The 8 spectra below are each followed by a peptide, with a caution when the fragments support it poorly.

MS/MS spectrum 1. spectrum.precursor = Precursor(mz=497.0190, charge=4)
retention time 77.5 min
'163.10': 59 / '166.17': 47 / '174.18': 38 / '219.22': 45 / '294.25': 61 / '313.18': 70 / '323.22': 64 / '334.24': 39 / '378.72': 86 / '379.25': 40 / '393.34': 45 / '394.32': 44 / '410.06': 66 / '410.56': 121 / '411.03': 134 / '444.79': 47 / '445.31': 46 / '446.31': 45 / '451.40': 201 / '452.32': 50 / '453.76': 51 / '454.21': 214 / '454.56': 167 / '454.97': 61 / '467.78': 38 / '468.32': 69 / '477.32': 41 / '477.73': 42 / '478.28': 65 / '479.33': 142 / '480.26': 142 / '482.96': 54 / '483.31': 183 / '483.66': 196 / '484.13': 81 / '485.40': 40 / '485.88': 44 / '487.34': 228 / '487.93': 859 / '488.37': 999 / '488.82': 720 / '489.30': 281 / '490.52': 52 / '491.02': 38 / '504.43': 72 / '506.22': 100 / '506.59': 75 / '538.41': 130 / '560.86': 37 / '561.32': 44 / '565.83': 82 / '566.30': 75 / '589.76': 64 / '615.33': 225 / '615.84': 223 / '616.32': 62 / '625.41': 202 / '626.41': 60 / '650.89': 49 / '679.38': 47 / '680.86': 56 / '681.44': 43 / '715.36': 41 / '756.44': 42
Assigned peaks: 451.40 = y1 +K(+304.21), 538.41 = y2 +S, 625.41 = y3 +S, 756.44 = y4 +M, 378.72 = y4^2+, 485.88 = y6^2+ +DV, 504.43 = b2 +K(+304.21)A, 565.83 = b8^2+, 615.33 = b9^2+ +V, 487.34 = b2-NH3, 452.32 = y1 isotope, 626.41 = y3 isotope
Call: K(+304.21)AYGGAYDVMSSK(+304.21)
Chance of being right: 65%
Competing matches: (+304.21)-KAYGGAYDVMSSK(+304.21) - 25%
Too few site-determining ions to place the modification firmly.

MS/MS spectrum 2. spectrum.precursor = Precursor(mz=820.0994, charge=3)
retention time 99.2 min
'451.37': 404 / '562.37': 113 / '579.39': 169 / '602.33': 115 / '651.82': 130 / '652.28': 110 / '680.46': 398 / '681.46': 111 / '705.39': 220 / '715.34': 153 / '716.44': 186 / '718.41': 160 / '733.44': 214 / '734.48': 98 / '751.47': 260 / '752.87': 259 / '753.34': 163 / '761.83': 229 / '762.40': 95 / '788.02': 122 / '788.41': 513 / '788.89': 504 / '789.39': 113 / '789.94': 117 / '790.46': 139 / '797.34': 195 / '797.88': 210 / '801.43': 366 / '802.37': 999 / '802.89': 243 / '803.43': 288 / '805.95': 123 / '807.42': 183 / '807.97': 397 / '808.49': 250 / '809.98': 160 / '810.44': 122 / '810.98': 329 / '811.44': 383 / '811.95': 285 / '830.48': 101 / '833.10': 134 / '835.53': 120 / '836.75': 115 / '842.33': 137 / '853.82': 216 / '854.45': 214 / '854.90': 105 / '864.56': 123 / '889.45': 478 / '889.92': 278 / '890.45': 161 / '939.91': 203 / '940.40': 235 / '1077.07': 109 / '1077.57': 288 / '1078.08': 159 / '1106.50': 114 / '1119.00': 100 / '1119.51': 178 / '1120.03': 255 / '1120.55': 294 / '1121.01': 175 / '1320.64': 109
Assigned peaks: 451.37 = y1 +K(+304.21), 579.39 = y2 +Q, 680.46 = y3 +T, 751.47 = y4 +A, 864.56 = y5 +L, 1106.50 = b7, 1320.64 = b9 +TI, 718.41 = b10^2+ +D, 761.83 = b11^2+ +S, 797.34 = b12^2+ +A, 889.45 = b14^2+ +LA, 939.91 = b15^2+ +T, 562.37 = y2-NH3, 733.44 = y4-H2O, 788.41 = b12-H2O^2+, 681.46 = y3 isotope, 734.48 = y4-H2O isotope
Call: (+304.21)-DQTDDQVTIDSALATQK(+304.21) at M+1
Chance of being right: 90%

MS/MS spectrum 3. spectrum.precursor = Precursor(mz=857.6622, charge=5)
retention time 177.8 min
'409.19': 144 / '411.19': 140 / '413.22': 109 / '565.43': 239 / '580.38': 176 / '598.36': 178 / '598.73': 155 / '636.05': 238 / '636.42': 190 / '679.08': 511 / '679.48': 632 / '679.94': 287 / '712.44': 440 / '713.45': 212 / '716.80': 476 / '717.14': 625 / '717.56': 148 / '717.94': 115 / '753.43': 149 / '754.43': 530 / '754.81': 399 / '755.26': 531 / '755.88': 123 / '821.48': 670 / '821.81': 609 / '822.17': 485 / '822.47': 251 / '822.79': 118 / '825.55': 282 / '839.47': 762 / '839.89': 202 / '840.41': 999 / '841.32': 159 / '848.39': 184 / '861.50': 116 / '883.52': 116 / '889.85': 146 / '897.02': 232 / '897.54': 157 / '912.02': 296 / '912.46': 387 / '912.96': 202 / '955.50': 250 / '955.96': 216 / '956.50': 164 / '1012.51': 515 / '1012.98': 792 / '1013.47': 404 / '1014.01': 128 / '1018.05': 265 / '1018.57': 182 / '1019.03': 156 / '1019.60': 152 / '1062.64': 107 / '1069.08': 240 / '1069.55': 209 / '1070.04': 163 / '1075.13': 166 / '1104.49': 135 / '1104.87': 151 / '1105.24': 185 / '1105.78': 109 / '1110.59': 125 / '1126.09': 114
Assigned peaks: 565.43 = y2 +NK(+304.21), 712.44 = y3 +F, 825.55 = y4 +I, 1012.98 = y15^2+, 1069.08 = y16^2+ +L, 861.50 = b11^2+, 897.02 = b12^2+ +A, 713.45 = y3 isotope
Call: (+304.21)-K(+304.21)PPTFGDASVIALELLNSGYEFDEGSIIFNK(+304.21)
Chance of being right: 90%

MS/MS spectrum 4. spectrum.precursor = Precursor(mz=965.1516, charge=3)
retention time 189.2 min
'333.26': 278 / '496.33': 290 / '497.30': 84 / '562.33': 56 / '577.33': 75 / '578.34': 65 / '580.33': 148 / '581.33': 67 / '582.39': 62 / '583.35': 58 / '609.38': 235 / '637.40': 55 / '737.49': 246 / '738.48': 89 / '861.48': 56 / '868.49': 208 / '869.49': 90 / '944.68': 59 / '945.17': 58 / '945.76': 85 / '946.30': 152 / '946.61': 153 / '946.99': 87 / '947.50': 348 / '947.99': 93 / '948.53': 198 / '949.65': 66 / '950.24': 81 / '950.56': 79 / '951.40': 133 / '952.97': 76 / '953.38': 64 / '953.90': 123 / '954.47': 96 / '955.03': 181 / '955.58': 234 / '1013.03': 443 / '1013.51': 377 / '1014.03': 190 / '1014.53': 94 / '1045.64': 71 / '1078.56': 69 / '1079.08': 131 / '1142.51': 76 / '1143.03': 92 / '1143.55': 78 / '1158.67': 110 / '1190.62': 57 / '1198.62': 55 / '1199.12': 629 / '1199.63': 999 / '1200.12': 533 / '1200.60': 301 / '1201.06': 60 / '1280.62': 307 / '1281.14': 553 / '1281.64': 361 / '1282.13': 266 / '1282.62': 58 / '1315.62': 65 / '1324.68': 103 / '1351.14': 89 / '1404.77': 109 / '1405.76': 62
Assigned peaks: 333.26 = y3 +SAR, 496.33 = y4 +Y, 609.38 = y5 +L, 737.49 = y6 +Q, 868.49 = y7 +M, 1045.64 = b7, 1158.67 = b8 +L, 637.40 = b9^2+ +D, 1404.77 = b10 +M, 1013.03 = b15^2+, 1078.56 = b16^2+ +M, 1143.03 = b17^2+ +Q, 1199.12 = b18^2+ +L, 1280.62 = b19^2+ +Y, 947.50 = b14-H2O^2+, 497.30 = y4 isotope, 738.48 = y6 isotope, 869.49 = y7 isotope, 1405.76 = b10 isotope
Call: (+304.21)-GVDLDQLLDMSYEQLMQLYSAR at M+1
Chance of being right: 75%
Competing matches: (+304.21)-GVDLDQLLDMSYEQ(+0.98)LMQLYSAR - 10%
The extra dalton could be deamidation or an isotope peak.

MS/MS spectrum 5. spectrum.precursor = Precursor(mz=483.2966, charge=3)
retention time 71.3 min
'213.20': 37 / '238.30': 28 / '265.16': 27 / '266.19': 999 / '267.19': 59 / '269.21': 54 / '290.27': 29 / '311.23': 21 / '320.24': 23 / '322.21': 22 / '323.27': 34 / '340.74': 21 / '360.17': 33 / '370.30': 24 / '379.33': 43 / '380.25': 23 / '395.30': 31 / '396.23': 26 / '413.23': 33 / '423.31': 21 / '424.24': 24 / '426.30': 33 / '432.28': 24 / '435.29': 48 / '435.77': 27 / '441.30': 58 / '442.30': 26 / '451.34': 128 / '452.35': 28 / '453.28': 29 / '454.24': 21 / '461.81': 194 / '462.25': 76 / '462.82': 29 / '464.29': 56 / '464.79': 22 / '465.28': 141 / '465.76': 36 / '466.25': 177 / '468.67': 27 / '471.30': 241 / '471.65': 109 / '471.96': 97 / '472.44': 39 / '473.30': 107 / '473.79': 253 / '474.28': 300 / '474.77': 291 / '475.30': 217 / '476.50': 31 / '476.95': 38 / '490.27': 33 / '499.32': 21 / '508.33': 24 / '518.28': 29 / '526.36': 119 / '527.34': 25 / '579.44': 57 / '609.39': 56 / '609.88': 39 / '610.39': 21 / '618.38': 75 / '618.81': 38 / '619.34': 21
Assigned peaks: 451.34 = y1 +K(+304.21), 579.44 = y2 +Q, 461.81 = y5^2+ +NQT, 213.20 = b2 +VL, 413.23 = b4 +TV, 526.36 = b5 +I, 452.35 = y1 isotope, 527.34 = b5 isotope
Call: VLTVINQTQK(+304.21)
Chance of being right: 80%

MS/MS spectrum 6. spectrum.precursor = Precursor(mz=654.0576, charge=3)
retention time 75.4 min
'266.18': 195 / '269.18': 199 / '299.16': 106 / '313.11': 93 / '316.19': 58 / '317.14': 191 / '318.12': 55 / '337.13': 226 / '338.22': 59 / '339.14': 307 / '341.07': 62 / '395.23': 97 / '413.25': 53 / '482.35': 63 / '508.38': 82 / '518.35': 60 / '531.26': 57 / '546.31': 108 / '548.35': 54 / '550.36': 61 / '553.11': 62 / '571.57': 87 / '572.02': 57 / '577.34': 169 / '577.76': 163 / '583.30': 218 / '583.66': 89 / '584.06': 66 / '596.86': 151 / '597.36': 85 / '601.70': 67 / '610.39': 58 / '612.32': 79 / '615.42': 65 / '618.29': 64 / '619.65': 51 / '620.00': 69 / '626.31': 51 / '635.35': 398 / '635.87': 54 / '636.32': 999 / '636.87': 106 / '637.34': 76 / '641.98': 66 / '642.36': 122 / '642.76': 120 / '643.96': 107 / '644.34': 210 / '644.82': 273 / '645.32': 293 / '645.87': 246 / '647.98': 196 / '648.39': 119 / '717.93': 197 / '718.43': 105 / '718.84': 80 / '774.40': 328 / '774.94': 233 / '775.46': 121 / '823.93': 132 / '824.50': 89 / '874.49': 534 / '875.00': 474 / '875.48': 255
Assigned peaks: 531.26 = y4, 266.18 = y4^2+, 482.35 = y5^2+ +K(+304.21), 546.31 = y6^2+ +Q, 596.86 = y7^2+ +T, 717.93 = y9^2+ +NQ, 774.40 = y10^2+ +I, 823.93 = y11^2+ +V, 874.49 = y12^2+ +T, 583.66 = y12^3+, 413.25 = b4, 395.23 = b4-H2O, 508.38 = b5-H2O, 648.39 = prec-H2O^3+
Call: VLTVINQTQK(+304.21)ENLR
Chance of being right: 99%

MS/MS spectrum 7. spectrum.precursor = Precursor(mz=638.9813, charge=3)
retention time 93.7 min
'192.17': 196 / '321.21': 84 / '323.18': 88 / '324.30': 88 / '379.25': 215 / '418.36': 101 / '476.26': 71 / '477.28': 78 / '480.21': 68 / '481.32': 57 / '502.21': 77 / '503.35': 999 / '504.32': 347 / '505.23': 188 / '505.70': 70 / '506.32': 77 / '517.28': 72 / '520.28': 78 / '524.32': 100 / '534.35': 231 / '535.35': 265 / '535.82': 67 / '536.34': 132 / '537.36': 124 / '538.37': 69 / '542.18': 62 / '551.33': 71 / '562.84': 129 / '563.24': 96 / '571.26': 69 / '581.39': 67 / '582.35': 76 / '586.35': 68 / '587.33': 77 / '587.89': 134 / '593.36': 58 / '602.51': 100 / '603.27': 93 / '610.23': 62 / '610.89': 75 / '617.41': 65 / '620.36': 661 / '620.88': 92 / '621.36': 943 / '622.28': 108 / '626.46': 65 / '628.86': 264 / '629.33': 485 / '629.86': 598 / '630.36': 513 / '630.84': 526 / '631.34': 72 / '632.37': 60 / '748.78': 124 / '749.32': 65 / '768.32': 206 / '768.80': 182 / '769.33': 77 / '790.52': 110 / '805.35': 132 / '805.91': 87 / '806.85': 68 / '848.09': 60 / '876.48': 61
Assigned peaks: 379.25 = y3 +GFR, 562.84 = y9^2+, 620.36 = y10^2+ +D, 748.78 = y12^2+ +AW, 418.36 = b1 +(+304.21)-I, 790.52 = b4 +AWD, 582.35 = b7^2+ +DEE, 768.32 = b10^2+ +TRD, 477.28 = y4-NH3
Call: (+304.21)-IAWDDEETRDGFR at M+1
Chance of being right: 75%

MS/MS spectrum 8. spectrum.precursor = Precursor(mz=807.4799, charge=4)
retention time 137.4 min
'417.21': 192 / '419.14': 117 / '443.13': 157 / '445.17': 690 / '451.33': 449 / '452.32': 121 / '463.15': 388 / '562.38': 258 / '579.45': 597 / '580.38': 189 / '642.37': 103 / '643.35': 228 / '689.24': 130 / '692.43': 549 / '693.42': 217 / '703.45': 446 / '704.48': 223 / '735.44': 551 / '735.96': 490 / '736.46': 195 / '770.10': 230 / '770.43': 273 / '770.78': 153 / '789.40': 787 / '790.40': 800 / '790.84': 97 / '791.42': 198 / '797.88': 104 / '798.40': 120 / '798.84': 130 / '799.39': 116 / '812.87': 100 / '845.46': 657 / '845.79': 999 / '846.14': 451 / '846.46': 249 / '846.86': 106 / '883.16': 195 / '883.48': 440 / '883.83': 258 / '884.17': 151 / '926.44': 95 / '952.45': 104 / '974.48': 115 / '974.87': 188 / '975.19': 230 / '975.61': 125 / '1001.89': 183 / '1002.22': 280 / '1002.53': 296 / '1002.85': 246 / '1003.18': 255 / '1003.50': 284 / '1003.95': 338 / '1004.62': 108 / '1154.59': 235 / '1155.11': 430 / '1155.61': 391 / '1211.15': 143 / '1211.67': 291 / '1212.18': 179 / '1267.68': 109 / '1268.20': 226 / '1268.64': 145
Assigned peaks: 451.33 = y1 +K(+304.21), 579.45 = y2 +Q, 692.43 = y3 +L, 735.44 = b7^2+, 883.48 = b10^2+ +PTP, 1155.11 = b15^2+, 1211.67 = b16^2+ +I, 1268.20 = b17^2+ +L, 562.38 = y2-NH3, 452.32 = y1 isotope, 580.38 = y2 isotope, 693.42 = y3 isotope
Call: (+304.21)-VYVEELK(+304.21)PTPEGDLEILLQK(+304.21) at M+1
Chance of being right: 90%

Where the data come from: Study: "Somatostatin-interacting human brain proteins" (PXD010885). Sample organism: Homo sapiens. Affinity capture interactome study identifying human brain proteins that bind somatostatin. Biotinylated SST28, SST14 and a truncated control peptide (SST14Δ7–10) were used as baits on streptavidin beads with frontal lobe extracts from three non-dementia brains; eluates were iTRAQ 8-plex labelled and pooled for relative quantitation. The sample: material: brain frontal lobe extract; clinical group: non-dementia postmortem; extract: streptavidin affinity capture eluate with biotinylated somatostatin peptide baits; mixed baits: SST28, SST14, SST14Δ7–10 control. The proteins were cleaved with trypsin. MS2 spectra: CID, acquired on Orbitrap Fusion ETD. MS2 resolution: low (0.5 m/z tolerance).